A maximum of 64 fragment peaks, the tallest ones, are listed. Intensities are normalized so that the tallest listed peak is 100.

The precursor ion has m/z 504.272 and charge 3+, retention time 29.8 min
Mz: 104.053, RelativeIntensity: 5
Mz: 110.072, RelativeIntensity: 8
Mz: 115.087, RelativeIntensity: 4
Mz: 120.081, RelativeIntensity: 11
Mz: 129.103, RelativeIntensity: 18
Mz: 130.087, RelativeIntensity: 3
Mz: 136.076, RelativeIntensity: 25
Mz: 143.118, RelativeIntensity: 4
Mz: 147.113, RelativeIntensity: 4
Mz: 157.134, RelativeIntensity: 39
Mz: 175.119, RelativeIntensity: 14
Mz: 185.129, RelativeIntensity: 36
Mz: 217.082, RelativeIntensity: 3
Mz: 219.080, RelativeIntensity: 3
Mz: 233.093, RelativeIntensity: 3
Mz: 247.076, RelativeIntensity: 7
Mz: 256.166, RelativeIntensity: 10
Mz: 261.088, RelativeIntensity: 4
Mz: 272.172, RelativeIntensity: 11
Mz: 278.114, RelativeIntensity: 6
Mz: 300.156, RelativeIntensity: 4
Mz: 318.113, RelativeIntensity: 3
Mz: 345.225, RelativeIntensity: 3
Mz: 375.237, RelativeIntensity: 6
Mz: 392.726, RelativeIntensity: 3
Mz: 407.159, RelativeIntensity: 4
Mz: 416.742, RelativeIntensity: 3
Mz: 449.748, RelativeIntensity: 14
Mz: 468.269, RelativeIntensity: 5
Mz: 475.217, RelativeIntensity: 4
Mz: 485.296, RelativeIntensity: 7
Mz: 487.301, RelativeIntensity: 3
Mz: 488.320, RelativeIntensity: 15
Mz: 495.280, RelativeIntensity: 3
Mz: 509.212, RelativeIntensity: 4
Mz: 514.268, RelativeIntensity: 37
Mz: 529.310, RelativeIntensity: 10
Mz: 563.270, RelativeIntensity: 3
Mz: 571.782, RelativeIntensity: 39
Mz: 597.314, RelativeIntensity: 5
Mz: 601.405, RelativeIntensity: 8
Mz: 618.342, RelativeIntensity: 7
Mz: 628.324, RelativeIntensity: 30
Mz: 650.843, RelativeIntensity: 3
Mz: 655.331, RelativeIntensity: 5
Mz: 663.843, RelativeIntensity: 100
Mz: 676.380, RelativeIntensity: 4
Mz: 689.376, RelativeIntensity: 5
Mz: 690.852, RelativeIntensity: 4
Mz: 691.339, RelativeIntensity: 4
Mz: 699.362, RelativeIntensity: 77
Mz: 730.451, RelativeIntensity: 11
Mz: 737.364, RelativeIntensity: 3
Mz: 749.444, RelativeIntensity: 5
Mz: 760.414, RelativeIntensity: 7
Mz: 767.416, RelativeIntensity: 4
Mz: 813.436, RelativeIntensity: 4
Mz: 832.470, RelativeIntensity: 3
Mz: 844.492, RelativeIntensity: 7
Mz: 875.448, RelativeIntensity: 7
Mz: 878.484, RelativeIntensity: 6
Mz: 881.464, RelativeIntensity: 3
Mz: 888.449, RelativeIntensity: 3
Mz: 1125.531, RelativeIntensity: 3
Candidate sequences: {"IAAIDENGLEGRPR": "99%"}
Formula: C63H107N21O22 | Share of listed intensity explained: 64% | Backbone bonds with an ion: 10 of 13 | Measured neutral mass: 1509.794 Da | Order not shown by the fragments: G8-E10, G11-R12
Fragment assignments:
157.134	a2
175.119	y1
185.129	b2
256.166	b3
272.172	y2
300.156	int. AID
392.726	y7(2+)
449.748	y8(2+)
468.269	y4-17
485.296	y4
514.268	y9(2+)
563.270	y10-17(2+)
571.782	y10(2+)
597.314	y5-17
628.324	y11(2+)
655.331	y12-17(2+)
663.843	y12(2+)
690.852	y13-17(2+)
699.362	y13(2+)
767.416	y7-17
881.464	y8-17
1125.531	y10-17
Further peaks fit a co-eluting peptide: YNEIIVTR [z=2] - b2 278.114, y3 375.237, b3 407.159, y4 488.320, y5 601.405, y6 730.451, y7 844.492

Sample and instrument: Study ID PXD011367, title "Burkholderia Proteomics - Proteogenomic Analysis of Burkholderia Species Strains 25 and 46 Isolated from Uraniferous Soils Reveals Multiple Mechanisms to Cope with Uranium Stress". The origin of the sample is Burkholderia sp. H5.7(2011). Sample details: strain: SRS-46; genome: SAMN08567954; material: cells; treatment: untreated (no uranium); dose: 0 µM uranium; time: 1 day; medium: 4 M medium with 0.04% yeast extract. Peptides were generated by digestion with trypsin. Recorded on Q Exactive.